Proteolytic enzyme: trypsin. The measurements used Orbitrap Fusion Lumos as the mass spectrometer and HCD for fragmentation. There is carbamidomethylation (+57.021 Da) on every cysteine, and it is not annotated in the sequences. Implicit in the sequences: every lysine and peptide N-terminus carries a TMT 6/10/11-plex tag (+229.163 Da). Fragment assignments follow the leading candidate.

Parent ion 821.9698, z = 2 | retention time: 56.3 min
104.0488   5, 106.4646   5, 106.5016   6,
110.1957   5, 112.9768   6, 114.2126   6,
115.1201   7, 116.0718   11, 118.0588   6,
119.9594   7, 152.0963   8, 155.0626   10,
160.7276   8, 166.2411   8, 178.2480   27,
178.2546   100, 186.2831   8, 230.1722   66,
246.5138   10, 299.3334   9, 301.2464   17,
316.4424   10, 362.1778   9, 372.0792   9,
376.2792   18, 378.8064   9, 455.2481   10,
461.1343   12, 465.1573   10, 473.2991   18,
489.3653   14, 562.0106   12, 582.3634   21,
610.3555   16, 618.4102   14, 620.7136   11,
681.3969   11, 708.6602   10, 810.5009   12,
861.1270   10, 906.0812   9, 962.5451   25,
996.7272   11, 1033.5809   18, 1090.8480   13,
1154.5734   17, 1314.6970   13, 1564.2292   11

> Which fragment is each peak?
y1 +K at 376.2792 | y2 +L at 489.3653 | y3 +E at 618.4102 | y6 +SQE at 962.5451 | y7 +A at 1033.5809 | y10 +SGH at 1314.6970 | b3 +VSG at 473.2991 | b4 +H at 610.3555 | b5 +A at 681.3969 | b9 at 1154.5734 | a1 at 301.2464 | a4 at 582.3634 | cleaved tag at 230.1722

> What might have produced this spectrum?
VSGHASQEELK
ID confidence: 0.99
Alternative assignments: nothing close

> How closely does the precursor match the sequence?
Calc. m/z 821.9619, error +9.7 ppm.

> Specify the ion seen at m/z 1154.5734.
At m/z 1154.5734 the ion is b9, which denotes the first 9 residues (VSGHASQEE), charge 1+.